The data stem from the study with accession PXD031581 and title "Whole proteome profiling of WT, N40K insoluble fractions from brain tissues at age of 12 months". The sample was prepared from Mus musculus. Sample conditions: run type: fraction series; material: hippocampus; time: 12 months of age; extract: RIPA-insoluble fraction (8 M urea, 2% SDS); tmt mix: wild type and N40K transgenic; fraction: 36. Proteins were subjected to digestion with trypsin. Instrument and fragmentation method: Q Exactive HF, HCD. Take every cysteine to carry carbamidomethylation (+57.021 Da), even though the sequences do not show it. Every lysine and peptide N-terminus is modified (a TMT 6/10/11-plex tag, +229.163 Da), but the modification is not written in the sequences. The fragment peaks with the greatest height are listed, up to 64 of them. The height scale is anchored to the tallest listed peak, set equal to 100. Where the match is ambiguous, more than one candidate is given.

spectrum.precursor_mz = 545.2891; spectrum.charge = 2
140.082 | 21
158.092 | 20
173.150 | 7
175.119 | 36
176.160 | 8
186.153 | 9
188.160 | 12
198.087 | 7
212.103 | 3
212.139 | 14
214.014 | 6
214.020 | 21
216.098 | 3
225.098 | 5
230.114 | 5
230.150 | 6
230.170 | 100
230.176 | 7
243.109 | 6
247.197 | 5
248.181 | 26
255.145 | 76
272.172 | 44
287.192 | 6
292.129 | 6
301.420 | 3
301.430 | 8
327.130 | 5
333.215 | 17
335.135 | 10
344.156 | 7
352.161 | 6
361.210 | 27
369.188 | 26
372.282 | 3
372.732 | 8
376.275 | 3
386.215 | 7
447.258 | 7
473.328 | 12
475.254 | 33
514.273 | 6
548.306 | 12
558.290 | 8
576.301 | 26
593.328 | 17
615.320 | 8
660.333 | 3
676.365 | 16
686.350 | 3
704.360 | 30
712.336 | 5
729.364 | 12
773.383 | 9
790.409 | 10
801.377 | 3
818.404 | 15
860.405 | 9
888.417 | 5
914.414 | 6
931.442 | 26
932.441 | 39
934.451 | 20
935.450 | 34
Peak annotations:
ion	m/z
y1-NH3	158.092
y1	175.119
internal NT-H2O	198.087
internal NP	212.103
internal NT	216.098
internal TQ	230.114
whole tag	230.170
internal QN	243.109
y2-NH3	255.145
y2	272.172
a1	333.215
internal NTQ	344.156
b1	361.210
y3-NH3	369.188
y3	386.215
a2	447.258
b2	475.254
y4	514.273
a3	548.306
b3-H2O	558.290
b3	576.301
y5	615.320
a4	676.365
b4-H2O	686.350
b4	704.360
y6-NH3	712.336
y6	729.364
a5	790.409
b5-NH3	801.377
b5	818.404
Rank 1: MNTQNPR (almost certain)
Calculated monoisotopic mass: 1088.5600 Da
Mass error: +3.4 ppm
Explained intensity: 60%
Backbone bonds with an ion: 6 of 6
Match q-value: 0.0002
Taxon: Mus musculus
Precursor neutral mass: 1088.564 Da